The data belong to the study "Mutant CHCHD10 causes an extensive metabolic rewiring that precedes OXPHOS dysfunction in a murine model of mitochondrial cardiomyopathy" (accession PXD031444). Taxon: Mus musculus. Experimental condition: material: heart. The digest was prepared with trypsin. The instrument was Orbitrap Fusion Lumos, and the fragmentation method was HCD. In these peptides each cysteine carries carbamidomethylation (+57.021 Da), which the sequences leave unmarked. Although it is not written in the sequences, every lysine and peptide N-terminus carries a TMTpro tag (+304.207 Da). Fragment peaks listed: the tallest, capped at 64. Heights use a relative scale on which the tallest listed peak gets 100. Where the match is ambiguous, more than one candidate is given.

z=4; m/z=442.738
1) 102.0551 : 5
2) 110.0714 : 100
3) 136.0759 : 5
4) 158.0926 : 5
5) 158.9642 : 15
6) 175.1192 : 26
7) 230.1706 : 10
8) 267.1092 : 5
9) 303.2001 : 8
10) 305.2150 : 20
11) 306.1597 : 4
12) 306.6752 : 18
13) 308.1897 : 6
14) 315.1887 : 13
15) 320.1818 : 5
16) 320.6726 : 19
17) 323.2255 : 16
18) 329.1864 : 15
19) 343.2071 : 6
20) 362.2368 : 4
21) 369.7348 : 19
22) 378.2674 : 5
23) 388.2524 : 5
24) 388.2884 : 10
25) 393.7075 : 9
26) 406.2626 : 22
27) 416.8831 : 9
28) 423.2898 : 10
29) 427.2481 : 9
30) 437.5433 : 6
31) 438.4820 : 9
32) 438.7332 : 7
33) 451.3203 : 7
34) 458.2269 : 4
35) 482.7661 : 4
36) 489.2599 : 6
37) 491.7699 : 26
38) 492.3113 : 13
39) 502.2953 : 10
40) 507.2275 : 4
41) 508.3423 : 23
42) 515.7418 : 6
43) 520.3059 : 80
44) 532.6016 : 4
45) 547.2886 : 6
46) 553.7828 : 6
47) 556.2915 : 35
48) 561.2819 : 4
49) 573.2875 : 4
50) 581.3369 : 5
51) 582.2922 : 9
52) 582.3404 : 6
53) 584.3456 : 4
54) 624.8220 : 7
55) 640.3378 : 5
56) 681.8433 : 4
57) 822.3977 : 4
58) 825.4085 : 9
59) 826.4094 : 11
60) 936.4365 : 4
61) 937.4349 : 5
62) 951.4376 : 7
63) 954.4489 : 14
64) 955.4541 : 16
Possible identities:
1. TNHEEDKMR, 99%
Formula: C61[13C]14H124N18[15N]4O24S
Backbone bonds with an ion: 8 of 8
Protein match: Nexilin (Nexn, Q7TPW1)
Interpreted peaks: 102.06 (imm. E) | 110.07 (imm. H) | 158.09 (y1-NH3) | 175.12 (y1) | 267.11 (HE internal) | 305.22 (tag ion) | 306.16 (y2) | 320.18 (b3-H2O^2) | 320.67 (b3-NH3^2) | 329.19 (b3^2) | 369.73 (y3^2) | 378.27 (a1) | 393.71 (b4^2) | 406.26 (b1) | 416.88 (y7^3) | 427.25 (y4^2) | 438.48 (prec-NH3^4) | 438.73 (prec-NH3^4 isotope) | 458.23 (b5^2) | 482.77 (y5-H2O^2) | 491.77 (y5^2) | 492.31 (a2) | 502.30 (b2-H2O) | 507.23 (b6-NH3^2) | 515.74 (b6^2) | 520.31 (b2) | 547.29 (y6-H2O^2) | 556.29 (y6^2) | 624.82 (y7^2) | 640.34 (b3-NH3) | 681.84 (y8^2)